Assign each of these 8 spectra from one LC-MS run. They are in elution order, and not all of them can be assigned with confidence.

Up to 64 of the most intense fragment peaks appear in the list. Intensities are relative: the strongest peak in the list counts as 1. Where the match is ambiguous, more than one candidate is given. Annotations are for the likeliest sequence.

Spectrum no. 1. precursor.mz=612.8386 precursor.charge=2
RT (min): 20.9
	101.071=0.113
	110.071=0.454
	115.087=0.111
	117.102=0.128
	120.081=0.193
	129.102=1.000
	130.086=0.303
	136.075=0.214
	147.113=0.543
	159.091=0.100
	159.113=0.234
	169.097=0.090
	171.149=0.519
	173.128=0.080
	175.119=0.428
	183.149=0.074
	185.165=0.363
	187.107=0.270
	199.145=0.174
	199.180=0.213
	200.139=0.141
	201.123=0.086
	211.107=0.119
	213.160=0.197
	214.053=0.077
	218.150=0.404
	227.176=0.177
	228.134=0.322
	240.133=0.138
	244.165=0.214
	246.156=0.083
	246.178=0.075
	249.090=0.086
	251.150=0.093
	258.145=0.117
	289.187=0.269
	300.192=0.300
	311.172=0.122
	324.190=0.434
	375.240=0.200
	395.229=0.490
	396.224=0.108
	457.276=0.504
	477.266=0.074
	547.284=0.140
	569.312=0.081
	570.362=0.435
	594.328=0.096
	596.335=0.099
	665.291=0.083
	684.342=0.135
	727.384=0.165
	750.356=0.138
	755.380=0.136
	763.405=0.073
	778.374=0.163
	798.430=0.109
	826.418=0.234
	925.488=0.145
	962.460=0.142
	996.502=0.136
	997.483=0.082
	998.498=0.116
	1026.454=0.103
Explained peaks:
imm(H): 110.071
a2: 159.113
b2-H2O: 169.097
y1: 175.119
b2: 187.107
b3: 300.192
y5: 547.284
y6: 684.342
y7: 755.380
y8: 826.418
y9: 925.488
ID: SVLVAAHGN(deam)SLR (95%)
Calculated monoisotopic mass: 1223.6622 Da
Protein match: phosphoglycerate mutase (2,3-diphosphoglycerate-dependent) (PCOR1329_LOCUS76155, A0ABN9XF13)
Protein positions: 1920-1931
Precursor neutral mass: 1223.663 Da

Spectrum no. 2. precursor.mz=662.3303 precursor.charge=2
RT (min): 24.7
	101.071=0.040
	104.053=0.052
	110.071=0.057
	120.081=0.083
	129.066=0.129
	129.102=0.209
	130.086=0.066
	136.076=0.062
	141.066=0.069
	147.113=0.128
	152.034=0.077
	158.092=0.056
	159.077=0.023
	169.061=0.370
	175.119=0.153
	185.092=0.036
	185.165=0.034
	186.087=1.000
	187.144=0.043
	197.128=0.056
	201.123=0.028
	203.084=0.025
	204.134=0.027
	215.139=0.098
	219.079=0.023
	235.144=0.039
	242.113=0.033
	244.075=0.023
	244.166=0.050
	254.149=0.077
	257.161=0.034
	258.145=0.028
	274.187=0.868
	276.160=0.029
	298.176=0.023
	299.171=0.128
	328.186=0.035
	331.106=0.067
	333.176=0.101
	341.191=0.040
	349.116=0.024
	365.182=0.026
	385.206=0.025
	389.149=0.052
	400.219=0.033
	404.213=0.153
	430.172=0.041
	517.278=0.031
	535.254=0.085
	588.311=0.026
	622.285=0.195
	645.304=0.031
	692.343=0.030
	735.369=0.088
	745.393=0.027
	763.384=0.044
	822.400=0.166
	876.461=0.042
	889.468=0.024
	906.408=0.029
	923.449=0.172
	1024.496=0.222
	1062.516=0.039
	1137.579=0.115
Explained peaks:
imm(M): 104.053
imm(H): 110.071
y1-H2O: 129.102
y1-NH3: 130.086
y1: 147.113
y2: 204.134
b2-H2O: 244.075
b3-H2O: 331.106
y3: 341.191
b3: 349.116
b4-H2O: 430.172
y11-H2O++: 588.311
y6: 692.343
y7: 763.384
y8: 876.461
ID: (carb)-SMSVIAHVDHGK (40%)
Precursor neutral mass: 1322.646 Da

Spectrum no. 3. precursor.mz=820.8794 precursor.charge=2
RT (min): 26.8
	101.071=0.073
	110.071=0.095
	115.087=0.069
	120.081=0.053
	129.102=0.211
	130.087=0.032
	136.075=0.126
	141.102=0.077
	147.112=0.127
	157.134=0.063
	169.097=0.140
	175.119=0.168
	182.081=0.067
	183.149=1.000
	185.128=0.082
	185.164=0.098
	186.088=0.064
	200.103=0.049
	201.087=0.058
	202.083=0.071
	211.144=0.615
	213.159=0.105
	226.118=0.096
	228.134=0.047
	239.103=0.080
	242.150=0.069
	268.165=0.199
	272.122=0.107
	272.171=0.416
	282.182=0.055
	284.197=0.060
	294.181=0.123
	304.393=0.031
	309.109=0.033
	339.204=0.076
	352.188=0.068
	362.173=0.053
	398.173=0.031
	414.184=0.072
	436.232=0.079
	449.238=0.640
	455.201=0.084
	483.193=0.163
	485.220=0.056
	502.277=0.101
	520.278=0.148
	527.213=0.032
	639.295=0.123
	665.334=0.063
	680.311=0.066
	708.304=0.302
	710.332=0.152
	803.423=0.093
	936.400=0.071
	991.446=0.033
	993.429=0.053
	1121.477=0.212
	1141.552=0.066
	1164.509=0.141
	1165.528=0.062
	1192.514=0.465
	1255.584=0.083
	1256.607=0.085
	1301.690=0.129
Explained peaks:
imm(Q): 101.071
imm(H): 110.071
imm(Y): 136.075
y1: 182.081
b2: 202.083
PGA internal: 226.118
y2: 239.103
PIG internal: 268.165
API internal: 282.182
APIG internal: 339.204
y3: 352.188
PMGQ internal: 414.184
y4: 449.238
a5: 455.201
b5: 483.193
PMGQA internal: 485.220
y5: 520.278
a8: 680.311
b8: 708.304
b10: 936.400
b11: 993.429
b12: 1121.477
b13: 1192.514
ID: SNSGHPGAPMGQAPIGY (99%)
Calculated monoisotopic mass: 1639.7413 Da
Protein match: transketolase (PCOR1329_LOCUS21698, A0ABN9RKV8)
Protein positions: 123-139
Precursor neutral mass: 1639.744 Da

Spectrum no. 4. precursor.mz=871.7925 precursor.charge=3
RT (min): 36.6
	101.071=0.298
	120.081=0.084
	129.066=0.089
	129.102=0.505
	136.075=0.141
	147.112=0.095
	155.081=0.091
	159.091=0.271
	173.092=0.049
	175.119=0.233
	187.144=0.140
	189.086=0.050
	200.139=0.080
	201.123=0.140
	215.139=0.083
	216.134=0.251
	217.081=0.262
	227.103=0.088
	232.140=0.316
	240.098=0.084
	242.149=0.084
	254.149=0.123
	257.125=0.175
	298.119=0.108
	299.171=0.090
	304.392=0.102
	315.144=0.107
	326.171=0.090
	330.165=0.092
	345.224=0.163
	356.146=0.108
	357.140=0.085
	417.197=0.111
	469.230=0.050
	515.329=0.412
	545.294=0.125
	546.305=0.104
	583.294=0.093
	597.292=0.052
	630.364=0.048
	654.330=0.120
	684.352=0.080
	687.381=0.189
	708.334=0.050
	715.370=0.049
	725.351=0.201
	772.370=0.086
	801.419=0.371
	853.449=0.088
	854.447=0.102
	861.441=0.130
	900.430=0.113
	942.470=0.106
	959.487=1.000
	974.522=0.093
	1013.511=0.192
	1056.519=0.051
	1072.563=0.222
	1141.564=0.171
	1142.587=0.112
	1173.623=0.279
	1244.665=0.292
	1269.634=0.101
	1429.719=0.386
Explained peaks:
imm(Q): 101.071
AT-H2O internal: 155.081
AT internal: 173.092
y1: 175.119
TI-CO internal: 187.144
a2: 189.086
IS internal: 201.123
TI internal: 215.139
SK internal: 216.134
b2: 217.081
PE internal: 227.103
y2: 232.140
IQ internal: 242.149
QQ internal: 257.125
QVA internal: 299.171
b3: 330.165
y3: 345.224
PEE internal: 356.146
b4: 417.197
PEEI internal: 469.230
y5: 515.329
b5: 545.294
y6: 630.364
y7: 687.381
y8: 801.419
y9-H2O: 854.447
b8: 900.430
y10-NH3: 942.470
y10: 959.487
b9: 1013.511
y11: 1072.563
b10: 1141.564
y12: 1173.623
y13: 1244.665
b11: 1269.634
ID: TDISKPEEIQQVATISANGDAVIGR at M+1 (99%)
Calculated monoisotopic mass: 2611.3453 Da
Protein match: 60 kDa chaperonin (PCOR1329_LOCUS44708, A0ABN9U663)
Protein positions: 26-50
Precursor neutral mass: 2612.356 Da (M+1 peak)

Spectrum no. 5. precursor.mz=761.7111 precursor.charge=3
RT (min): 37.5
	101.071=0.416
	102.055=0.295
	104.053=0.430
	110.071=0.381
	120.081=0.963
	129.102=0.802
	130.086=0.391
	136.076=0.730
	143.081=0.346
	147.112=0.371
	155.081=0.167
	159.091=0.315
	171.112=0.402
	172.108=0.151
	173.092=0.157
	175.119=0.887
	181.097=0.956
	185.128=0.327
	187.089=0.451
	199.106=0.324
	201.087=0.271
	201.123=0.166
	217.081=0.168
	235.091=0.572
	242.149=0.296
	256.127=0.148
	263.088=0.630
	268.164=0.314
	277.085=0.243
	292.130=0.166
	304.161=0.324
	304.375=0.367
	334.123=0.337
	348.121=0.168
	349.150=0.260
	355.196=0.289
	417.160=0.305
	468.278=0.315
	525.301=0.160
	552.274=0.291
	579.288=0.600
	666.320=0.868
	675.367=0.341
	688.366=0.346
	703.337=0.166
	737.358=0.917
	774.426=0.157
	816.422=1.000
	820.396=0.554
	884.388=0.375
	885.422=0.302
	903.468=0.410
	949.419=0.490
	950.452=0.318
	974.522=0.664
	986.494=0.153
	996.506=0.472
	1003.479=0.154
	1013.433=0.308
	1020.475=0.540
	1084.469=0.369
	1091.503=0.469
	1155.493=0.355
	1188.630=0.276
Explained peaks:
imm(Q): 101.071
imm(E): 102.055
imm(M): 104.053
imm(F): 120.081
imm(Y): 136.076
y1: 175.119
PSA internal: 256.127
y2: 304.161
SEM internal: 348.121
GYQ internal: 349.150
PSAV internal: 355.196
b5: 468.278
b6: 525.301
y4: 579.288
y5: 666.320
b7: 688.366
y6: 737.358
b8: 816.422
b10-H2O: 996.506
y9: 1084.469
y10: 1155.493
ID: IPSAVGYQPTLASEMASFQER at M+1 (99%)
Calculated monoisotopic mass: 2281.1049 Da
Protein match: H(+)-transporting two-sector ATPase (atpB, A8CCZ5)
Protein positions: 127-147
Precursor neutral mass: 2282.111 Da (M+1 peak)

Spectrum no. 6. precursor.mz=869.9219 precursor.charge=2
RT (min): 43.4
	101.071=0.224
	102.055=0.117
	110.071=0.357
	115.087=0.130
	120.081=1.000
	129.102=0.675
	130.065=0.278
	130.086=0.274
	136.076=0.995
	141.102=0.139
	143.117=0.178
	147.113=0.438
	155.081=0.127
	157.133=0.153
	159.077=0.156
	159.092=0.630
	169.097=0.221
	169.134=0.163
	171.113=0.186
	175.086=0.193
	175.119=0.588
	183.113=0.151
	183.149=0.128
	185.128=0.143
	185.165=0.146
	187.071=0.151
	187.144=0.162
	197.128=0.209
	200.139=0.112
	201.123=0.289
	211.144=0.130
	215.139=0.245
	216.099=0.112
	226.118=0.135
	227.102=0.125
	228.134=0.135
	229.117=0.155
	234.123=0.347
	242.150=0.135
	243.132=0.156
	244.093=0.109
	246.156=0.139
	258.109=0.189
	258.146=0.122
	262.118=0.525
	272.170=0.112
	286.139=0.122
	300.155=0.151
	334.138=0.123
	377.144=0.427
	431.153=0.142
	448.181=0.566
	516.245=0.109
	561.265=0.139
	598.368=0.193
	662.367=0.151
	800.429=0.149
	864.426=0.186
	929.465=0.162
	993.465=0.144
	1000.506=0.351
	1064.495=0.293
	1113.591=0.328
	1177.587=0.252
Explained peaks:
imm(E): 102.055
imm(F): 120.081
y1: 175.119
a2: 234.123
y2: 246.156
b2: 262.118
DGI internal: 286.139
DAI internal: 300.155
FDA internal: 334.138
b3: 377.144
b4-NH3: 431.153
b4: 448.181
b5: 561.265
y6-CH4SO: 598.368
y6: 662.367
y8-CH4SO: 800.429
y8: 864.426
y9-CH4SO: 929.465
y9: 993.465
y10-CH4SO: 1000.506
y10: 1064.495
y11-CH4SO: 1113.591
y11: 1177.587
ID: NFDAILAESDGIM(ox)VAR at M+1 (90%)
Calculated monoisotopic mass: 1736.8403 Da
Precursor neutral mass: 1737.829 Da (M+1 peak)

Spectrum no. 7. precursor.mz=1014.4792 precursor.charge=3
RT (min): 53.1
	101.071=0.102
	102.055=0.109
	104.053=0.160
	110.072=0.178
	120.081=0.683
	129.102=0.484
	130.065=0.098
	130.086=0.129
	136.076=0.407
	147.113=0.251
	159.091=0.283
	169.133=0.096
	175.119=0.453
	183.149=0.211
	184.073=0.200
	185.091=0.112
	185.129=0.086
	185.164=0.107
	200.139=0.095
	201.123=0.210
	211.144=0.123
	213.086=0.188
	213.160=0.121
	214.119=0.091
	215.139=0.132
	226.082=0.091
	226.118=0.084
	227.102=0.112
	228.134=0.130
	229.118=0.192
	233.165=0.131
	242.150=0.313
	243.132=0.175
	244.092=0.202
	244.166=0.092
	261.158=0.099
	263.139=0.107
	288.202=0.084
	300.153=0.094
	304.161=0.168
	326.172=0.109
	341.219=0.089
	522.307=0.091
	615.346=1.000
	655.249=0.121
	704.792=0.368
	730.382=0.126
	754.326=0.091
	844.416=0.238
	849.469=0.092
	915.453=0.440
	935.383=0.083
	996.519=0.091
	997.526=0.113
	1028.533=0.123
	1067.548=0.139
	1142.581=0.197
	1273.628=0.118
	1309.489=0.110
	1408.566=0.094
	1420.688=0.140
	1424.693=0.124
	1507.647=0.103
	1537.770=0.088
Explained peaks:
imm(E): 102.055
imm(M): 104.053
imm(F): 120.081
y1: 175.119
DP-CO internal: 185.091
LA internal: 185.129
VL-CO internal: 185.164
NL-CO internal: 200.139
DP internal: 213.086
VL internal: 213.160
NV internal: 214.119
TI internal: 215.139
EN-H2O internal: 226.082
NL internal: 228.134
LF-CO internal: 233.165
IE internal: 243.132
EN internal: 244.092
LF internal: 261.158
y2: 304.161
y5: 615.346
b12++: 704.792
b13++: 754.326
y7: 844.416
y8: 915.453
b8: 935.383
y9: 1028.533
y10: 1142.581
y11: 1273.628
b12: 1408.566
y12: 1420.688
b13: 1507.647
ID: RDFEENGSMENVVLFMNLANDPTIER at M+1 (99%)
Calculated monoisotopic mass: 3039.4066 Da
Precursor neutral mass: 3040.416 Da (M+1 peak)

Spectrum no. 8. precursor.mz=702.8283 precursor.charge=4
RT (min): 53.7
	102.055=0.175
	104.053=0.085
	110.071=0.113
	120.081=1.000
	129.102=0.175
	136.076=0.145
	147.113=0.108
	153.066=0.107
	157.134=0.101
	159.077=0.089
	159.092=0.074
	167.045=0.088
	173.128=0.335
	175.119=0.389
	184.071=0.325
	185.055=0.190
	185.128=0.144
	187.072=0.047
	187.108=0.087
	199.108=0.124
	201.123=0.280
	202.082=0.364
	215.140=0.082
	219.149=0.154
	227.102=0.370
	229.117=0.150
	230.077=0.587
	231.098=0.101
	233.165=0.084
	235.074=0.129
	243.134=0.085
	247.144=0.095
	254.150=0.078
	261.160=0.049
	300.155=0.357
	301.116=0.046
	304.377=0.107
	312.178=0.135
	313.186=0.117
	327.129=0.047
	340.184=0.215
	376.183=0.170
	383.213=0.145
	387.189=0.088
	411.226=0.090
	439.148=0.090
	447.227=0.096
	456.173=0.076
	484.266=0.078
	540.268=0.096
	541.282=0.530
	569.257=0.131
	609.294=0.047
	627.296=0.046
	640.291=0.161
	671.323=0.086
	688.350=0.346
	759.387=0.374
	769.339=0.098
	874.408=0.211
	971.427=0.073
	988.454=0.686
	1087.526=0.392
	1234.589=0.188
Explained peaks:
imm(E): 102.055
imm(M): 104.053
imm(H): 110.071
imm(F): 120.081
LA-CO internal: 157.134
AS internal: 159.077
SL-CO internal: 173.128
y1: 175.119
LA internal: 185.128
AD internal: 187.072
PE-CO internal: 199.108
SL internal: 201.123
a2: 202.082
EL-CO internal: 215.140
FV-CO internal: 219.149
PE internal: 227.102
DL internal: 229.117
b2: 230.077
LF-CO internal: 233.165
SM(ox) internal: 235.074
EL internal: 243.134
FV internal: 247.144
LF internal: 261.160
LAD internal: 300.155
NDA internal: 301.116
y2: 312.178
b3: 327.129
PEL internal: 340.184
DLF internal: 376.183
y3: 383.213
SLAD internal: 387.189
PELA internal: 411.226
b4-NH3: 439.148
b4: 456.173
y4: 484.266
PELAE internal: 540.268
y5: 541.282
b5: 569.257
y11-NH3++: 609.294
PELAES internal: 627.296
b6: 640.291
y6-NH3: 671.323
y6: 688.350
y7: 759.387
b7: 769.339
y8: 874.408
y9-NH3: 971.427
y9: 988.454
y10: 1087.526
y11: 1234.589
ID: NDPELAESM(ox)ASLADLFVNDAFGTAHR at M+1 (99%)
Calculated monoisotopic mass: 2806.2868 Da
Precursor neutral mass: 2807.284 Da (M+1 peak)

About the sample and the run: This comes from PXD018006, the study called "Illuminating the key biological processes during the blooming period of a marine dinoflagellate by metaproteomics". Taxon: Prorocentrum donghaiense. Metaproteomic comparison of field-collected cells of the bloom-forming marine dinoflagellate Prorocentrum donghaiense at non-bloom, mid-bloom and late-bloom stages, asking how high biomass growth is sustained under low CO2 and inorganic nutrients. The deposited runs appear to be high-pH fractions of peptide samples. Proteolysis: trypsin. The peptide ions were fragmented by HCD; the mass spectrometer was Q Exactive HF.